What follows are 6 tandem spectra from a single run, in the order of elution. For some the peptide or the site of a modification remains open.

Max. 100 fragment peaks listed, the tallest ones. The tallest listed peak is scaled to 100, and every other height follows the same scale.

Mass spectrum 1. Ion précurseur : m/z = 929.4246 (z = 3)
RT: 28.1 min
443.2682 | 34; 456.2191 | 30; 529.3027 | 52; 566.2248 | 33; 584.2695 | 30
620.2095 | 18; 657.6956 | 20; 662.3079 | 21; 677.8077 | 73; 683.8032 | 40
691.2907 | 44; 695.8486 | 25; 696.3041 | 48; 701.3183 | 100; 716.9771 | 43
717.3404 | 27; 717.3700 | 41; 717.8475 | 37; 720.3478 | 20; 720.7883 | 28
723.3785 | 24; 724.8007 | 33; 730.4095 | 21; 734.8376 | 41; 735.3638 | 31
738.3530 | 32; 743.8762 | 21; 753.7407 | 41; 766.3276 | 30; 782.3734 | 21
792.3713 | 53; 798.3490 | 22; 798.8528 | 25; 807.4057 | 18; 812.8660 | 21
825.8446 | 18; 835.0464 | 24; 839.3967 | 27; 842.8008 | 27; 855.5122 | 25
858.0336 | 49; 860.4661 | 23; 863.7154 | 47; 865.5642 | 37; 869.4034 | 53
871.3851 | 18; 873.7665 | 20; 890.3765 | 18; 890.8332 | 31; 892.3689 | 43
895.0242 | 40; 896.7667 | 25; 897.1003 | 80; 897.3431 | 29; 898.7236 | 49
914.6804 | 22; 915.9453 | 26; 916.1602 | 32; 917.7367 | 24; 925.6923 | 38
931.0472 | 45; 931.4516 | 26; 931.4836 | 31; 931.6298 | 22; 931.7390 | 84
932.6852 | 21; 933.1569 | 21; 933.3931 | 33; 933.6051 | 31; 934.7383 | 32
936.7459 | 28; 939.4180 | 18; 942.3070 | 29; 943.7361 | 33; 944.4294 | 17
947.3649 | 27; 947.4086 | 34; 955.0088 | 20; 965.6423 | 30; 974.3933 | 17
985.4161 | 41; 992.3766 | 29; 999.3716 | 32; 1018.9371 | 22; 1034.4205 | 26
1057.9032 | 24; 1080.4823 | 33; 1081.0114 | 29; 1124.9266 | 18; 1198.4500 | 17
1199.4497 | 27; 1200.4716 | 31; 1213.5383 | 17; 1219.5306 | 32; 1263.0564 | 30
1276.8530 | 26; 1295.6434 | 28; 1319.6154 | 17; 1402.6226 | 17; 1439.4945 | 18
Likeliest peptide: SSLPLDHGSPAQENPESEKSS[+79.9663]PAVSR
Est. probability: 0.70
Could also be: SSLPLDHGSPAQENPESEKS[+79.9663]SPAVSR - 0.15
Source protein: DENN domain-containing protein 4C (DENND4C, Q5VZ89)
Peak annotations, taking the likeliest candidate: 529.3027 is y(5), 696.3041 is y(6), 456.2191 is y(8)²⁺, 798.8528 is y(14)²⁺, 1018.9371 is y(19)²⁺, 807.4057 is b(8), 1319.6154 is b(13), 717.3404 is b(14)²⁺, 1213.5383 is b(23)²⁺, 1263.0564 is b(24)²⁺, 766.3276 is y(7)-NH3, 1080.4823 is b(21)-H3PO4²⁺, 896.7667 is parent-H3PO4³⁺, 717.8475 is b(14)²⁺ iso1

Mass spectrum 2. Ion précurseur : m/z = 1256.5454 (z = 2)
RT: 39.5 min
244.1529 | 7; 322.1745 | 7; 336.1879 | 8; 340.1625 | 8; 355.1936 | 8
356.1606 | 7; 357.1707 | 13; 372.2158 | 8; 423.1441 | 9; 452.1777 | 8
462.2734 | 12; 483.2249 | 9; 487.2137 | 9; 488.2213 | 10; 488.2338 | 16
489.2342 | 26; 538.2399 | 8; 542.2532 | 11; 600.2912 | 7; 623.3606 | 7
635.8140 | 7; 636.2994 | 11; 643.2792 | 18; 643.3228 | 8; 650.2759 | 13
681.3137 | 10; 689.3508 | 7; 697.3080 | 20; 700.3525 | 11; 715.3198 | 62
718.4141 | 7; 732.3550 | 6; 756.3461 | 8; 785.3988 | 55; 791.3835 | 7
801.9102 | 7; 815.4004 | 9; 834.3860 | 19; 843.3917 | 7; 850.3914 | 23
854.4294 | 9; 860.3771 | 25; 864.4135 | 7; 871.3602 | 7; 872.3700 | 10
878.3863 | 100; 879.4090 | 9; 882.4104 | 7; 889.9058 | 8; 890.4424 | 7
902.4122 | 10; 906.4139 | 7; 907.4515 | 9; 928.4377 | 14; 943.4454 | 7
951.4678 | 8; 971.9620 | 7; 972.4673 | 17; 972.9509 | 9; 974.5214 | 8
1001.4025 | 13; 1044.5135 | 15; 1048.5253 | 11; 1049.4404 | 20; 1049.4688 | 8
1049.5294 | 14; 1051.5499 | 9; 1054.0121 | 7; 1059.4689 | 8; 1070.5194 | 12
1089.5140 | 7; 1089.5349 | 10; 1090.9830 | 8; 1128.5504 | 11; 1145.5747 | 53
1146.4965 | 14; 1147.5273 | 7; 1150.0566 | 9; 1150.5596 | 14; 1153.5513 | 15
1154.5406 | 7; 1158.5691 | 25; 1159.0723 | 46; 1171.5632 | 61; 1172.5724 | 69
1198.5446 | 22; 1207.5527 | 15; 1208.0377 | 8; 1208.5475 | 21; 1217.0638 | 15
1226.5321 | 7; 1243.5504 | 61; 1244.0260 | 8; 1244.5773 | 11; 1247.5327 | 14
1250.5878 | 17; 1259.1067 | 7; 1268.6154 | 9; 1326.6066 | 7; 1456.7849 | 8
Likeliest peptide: EVQDKDYPLT[+79.9663]PPPS[+79.9663]PTVDEPK
Est. probability: 0.98
Chemical formula: C105H164N24O43P2; Calculated mass: 2511.0859 Da; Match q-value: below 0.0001; Source protein: Intermembrane lipid transfer protein VPS13D (VPS13D, Q5THJ4)
Peak annotations: 488.2338 is y(4), 785.3988 is y(7), 1049.4688 is y(9), 1146.4965 is y(10), 1243.5504 is y(11), 357.1707 is b(3), 600.2912 is b(5), 715.3198 is b(6), 878.3863 is b(7), 355.1936 is y(3)-H2O, 854.4294 is y(8)-H3PO4, 951.4678 is y(9)-H3PO4, 1048.5253 is y(10)-H3PO4, 1145.5747 is y(11)-H3PO4, 1226.5321 is y(11)-NH3, 1326.6066 is y(12)-H3PO4, 850.3914 is y(15)-H3PO4²⁺, 971.9620 is y(17)-H3PO4²⁺, 697.3080 is b(6)-H2O, 860.3771 is b(7)-H2O, 1070.5194 is b(9)-H2O, 1171.5632 is b(10)-H3PO4, 1268.6154 is b(11)-H3PO4, 1207.5527 is parent-H3PO4²⁺, 1247.5327 is parent-H2O²⁺, 487.2137 is int(QDKD), 489.2342 is int(DYPL), 972.4673 is y(17)-H3PO4²⁺ iso1, 1049.5294 is y(10)-H3PO4 iso1, 1172.5724 is b(10)-H3PO4 iso1

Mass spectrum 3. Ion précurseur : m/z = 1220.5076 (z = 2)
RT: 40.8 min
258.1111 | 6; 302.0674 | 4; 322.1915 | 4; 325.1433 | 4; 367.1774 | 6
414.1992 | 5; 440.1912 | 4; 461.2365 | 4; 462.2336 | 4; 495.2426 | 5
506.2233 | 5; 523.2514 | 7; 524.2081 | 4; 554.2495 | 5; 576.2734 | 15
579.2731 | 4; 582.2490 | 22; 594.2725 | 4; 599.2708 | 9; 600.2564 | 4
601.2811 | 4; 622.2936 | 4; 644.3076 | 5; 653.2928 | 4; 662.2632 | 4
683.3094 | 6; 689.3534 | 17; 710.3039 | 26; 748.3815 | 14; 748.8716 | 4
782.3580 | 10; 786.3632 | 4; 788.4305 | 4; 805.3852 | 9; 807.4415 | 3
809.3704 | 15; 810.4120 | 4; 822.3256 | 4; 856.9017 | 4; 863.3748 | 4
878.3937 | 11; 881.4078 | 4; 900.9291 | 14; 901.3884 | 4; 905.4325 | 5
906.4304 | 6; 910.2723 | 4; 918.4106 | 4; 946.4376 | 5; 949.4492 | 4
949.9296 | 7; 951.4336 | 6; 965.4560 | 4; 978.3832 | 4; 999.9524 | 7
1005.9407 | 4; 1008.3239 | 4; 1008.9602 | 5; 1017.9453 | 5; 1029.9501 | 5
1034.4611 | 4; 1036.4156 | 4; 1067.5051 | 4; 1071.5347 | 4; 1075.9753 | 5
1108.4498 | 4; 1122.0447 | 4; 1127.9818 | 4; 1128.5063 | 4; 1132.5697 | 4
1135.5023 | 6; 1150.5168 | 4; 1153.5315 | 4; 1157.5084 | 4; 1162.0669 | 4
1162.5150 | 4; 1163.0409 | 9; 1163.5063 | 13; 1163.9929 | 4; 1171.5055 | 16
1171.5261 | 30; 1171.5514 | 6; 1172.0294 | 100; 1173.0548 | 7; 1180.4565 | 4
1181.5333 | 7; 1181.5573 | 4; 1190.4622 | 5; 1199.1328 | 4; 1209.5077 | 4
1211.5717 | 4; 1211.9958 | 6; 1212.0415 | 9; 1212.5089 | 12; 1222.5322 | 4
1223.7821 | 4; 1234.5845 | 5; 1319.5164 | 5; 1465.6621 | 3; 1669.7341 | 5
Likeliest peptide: DLDTHQVS[+79.9663]DDLSETDISNEAR
Est. probability: 0.99
Chemical formula: C94H151N28O46P; Calculated mass: 2439.0075 Da; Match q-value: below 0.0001; Source protein: Rab effector MyRIP (MYRIP, Q8NFW9)
Peak annotations: 576.2734 is y(5), 689.3534 is y(6), 905.4325 is y(8), 1034.4611 is y(9), 1234.5845 is y(11), 582.2490 is b(5), 710.3039 is b(6), 809.3704 is b(7), 1319.5164 is b(11), 786.3632 is y(7)-H2O, 999.9524 is y(18)-H3PO4²⁺, 878.3937 is b(8)-H3PO4, 1108.4498 is b(10)-H3PO4, 1171.5261 is parent-H3PO4²⁺, 1211.9958 is parent-NH3²⁺, 906.4304 is y(8) iso1

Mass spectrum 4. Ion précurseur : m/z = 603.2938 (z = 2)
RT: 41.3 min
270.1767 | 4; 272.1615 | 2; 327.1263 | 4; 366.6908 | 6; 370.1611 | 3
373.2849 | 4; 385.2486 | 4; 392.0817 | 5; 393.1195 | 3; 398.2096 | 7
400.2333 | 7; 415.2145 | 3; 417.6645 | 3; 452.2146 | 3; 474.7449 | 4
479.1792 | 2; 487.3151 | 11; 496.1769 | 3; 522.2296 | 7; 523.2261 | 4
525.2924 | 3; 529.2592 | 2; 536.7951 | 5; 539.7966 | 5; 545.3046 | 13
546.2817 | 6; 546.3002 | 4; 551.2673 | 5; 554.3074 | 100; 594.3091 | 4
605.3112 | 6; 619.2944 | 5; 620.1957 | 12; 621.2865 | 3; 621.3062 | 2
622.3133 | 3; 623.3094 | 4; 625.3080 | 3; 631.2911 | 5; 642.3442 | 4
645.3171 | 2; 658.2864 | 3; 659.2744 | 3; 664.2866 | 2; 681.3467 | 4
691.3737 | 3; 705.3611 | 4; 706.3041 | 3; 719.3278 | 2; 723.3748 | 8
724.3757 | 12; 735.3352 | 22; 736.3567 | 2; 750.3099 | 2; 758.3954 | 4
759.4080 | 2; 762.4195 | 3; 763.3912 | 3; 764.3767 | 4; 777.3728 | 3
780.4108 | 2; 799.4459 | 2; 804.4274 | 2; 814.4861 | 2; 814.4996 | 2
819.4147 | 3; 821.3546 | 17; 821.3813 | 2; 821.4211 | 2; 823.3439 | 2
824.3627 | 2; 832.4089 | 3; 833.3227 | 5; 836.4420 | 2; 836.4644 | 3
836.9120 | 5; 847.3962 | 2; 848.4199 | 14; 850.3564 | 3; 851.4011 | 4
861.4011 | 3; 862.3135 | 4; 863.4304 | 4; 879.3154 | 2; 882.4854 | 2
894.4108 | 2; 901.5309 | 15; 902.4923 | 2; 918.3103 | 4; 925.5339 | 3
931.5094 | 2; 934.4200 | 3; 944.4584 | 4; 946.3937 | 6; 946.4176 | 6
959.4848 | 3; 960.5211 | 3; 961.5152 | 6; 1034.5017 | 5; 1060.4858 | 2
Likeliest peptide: S[+79.9663]HSDIVNLIK
Est. probability: 0.99
Chemical formula: C49H85N14O19P; Calculated mass: 1204.5853 Da; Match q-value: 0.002; Source protein: Membrane-associated guanylate kinase, WW and PDZ domain-containing protein 1 (MAGI1, Q96QZ7)
Peak annotations: 373.2849 is y(3), 487.3151 is y(4), 814.4996 is y(7), 901.5309 is y(8), 620.1957 is b(5), 833.3227 is b(7), 946.3937 is b(8), 522.2296 is b(5)-H3PO4, 621.3062 is b(6)-H3PO4, 735.3352 is b(7)-H3PO4, 848.4199 is b(8)-H3PO4, 961.5152 is b(9)-H3PO4, 554.3074 is parent-H3PO4²⁺, 415.2145 is int(SDIV)

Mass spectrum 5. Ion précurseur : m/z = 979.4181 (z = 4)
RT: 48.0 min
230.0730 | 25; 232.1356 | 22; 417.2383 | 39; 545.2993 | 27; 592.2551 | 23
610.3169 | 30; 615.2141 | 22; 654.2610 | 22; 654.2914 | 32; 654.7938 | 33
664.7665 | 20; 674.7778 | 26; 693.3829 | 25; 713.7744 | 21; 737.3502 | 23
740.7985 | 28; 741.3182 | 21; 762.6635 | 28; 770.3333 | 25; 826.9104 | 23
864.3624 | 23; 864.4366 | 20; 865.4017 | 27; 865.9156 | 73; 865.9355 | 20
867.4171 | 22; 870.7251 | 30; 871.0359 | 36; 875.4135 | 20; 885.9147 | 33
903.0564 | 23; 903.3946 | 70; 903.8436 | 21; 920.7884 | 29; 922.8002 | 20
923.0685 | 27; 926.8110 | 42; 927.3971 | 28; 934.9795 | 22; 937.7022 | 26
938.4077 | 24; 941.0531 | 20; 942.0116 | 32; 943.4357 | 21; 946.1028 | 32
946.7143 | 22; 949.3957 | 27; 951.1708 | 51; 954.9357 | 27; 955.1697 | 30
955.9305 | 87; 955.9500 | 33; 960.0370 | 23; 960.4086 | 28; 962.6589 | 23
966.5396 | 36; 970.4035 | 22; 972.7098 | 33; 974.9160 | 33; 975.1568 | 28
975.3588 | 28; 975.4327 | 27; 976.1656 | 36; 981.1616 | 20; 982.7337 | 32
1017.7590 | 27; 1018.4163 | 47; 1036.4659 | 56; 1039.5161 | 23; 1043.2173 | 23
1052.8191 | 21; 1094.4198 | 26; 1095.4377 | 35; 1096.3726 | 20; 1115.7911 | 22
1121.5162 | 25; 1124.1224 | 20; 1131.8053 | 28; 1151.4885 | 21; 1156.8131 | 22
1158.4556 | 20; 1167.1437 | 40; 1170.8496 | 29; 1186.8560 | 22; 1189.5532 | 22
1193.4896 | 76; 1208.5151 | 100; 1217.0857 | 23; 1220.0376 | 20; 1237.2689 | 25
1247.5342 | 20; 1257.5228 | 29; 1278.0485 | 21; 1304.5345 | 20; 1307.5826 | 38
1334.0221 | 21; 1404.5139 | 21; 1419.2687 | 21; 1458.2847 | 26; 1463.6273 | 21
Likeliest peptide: WPDVARPPFNPHGGAEPGADS[+79.9663]AEGDVGDGDGDFGAGVNK
Est. probability: 0.60
Peak annotations: 417.2383 is y(4), 545.2993 is y(6), 864.4366 is y(9), 1036.4659 is y(11), 1151.4885 is y(12), 1208.5151 is y(13), 1307.5826 is y(14), 654.2914 is y(14)²⁺, 1158.4556 is y(24)²⁺, 1304.5345 is b(25)²⁺, 903.0564 is b(26)³⁺, 960.4086 is b(28)³⁺, 1017.7590 is b(30)³⁺, 1124.1224 is b(33)³⁺, 954.9357 is parent-H3PO4⁴⁺, 974.9160 is parent-H2O⁴⁺, 975.1568 is parent-NH3⁴⁺, 654.7938 is y(14)²⁺ iso1, 903.3946 is b(26)³⁺ iso1

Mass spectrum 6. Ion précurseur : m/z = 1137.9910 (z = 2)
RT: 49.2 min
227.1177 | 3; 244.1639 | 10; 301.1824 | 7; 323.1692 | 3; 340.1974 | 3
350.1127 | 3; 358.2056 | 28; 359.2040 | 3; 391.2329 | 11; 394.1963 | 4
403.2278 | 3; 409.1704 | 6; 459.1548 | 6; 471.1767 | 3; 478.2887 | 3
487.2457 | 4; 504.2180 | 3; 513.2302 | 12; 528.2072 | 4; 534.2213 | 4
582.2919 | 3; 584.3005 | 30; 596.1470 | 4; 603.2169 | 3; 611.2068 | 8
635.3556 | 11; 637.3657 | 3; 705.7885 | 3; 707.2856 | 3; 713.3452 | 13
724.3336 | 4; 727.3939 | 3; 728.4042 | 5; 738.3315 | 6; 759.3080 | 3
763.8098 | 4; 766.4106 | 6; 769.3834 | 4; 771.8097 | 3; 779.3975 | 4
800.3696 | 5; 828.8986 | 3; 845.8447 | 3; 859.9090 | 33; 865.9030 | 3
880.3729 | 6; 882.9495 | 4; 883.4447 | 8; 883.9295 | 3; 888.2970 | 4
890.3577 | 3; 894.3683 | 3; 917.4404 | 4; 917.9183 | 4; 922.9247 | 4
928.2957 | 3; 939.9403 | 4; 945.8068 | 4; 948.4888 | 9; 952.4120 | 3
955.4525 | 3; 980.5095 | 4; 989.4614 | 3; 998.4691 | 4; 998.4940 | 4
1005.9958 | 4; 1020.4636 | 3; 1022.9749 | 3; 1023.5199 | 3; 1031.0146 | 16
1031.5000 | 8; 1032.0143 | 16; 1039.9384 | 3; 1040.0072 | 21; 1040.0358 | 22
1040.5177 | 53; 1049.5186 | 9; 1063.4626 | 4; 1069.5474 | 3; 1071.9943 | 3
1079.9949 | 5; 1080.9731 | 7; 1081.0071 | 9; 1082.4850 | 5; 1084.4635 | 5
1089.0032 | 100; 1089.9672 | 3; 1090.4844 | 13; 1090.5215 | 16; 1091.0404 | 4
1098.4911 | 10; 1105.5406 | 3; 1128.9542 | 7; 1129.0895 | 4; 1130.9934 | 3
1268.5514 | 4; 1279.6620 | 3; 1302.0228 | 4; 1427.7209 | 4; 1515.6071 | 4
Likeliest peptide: NS[+79.9663]LESISSIDRELS[+79.9663]PEGPGK
Est. probability: 0.80
Could also be: NSLES[+79.9663]ISSIDRELS[+79.9663]PEGPGK - 0.15
Source protein: Protein scribble homolog (SCRIB, Q14160)
Peak annotations, taking the likeliest candidate: 301.1824 is y(3), 358.2056 is y(4), 487.2457 is y(5), 584.3005 is y(6), 1080.9731 is y(19)²⁺, 611.2068 is b(5), 340.1974 is y(4)-H2O, 766.4106 is y(8)-H3PO4, 1279.6620 is y(12)-H3PO4, 724.3336 is y(13)-NH3²⁺, 948.4888 is y(18)-H3PO4²⁺, 513.2302 is b(5)-H3PO4, 713.3452 is b(7)-H3PO4, 800.3696 is b(8)-H3PO4, 1089.0032 is parent-H3PO4²⁺

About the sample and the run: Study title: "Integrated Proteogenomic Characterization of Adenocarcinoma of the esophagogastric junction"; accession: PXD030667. The sample was prepared from Homo sapiens. Enzymatic digestion was performed using trypsin. The mass spectrometer was autoflex.